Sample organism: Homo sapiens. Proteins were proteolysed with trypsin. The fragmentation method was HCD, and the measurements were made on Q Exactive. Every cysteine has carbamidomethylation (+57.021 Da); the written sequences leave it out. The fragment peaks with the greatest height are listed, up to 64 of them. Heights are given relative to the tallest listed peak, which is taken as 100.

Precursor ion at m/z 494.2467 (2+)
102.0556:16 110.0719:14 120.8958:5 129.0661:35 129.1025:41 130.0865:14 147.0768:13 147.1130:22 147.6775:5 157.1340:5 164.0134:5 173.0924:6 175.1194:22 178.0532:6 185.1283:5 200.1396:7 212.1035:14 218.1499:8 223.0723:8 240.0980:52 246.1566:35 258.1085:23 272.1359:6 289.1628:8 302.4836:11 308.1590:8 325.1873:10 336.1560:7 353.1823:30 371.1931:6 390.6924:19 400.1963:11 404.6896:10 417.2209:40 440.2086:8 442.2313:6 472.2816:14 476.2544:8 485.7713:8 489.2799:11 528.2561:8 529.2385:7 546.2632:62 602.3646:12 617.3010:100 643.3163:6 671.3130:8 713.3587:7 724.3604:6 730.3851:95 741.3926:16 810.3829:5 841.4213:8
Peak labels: 102.06 [a1], 157.13 [int. LA-CO], 175.12 [y1], 185.13 [int. LA], 240.10 [b2-H2O], 258.11 [b2], 272.14 [y2-NH3], 289.16 [y2], 353.18 [b3-H2O], 371.19 [b3], 400.20 [y3-NH3], 417.22 [y3], 442.23 [b4], 528.26 [y4-H2O], 529.24 [y4-NH3], 546.26 [y4], 617.30 [y5], 713.36 [y6-NH3], 730.39 [y6], 841.42 [y7-NH3]
Candidate: EQLAEQNR
Conf.: very strong
Also possible: -
Bond coverage: 6 of 7
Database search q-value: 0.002
Protein's organism: Homo sapiens
Precursor neutral mass: 986.479 Da
Cleavage: one end was not made by the enzyme
Residues whose order the peaks leave open: E1-Q2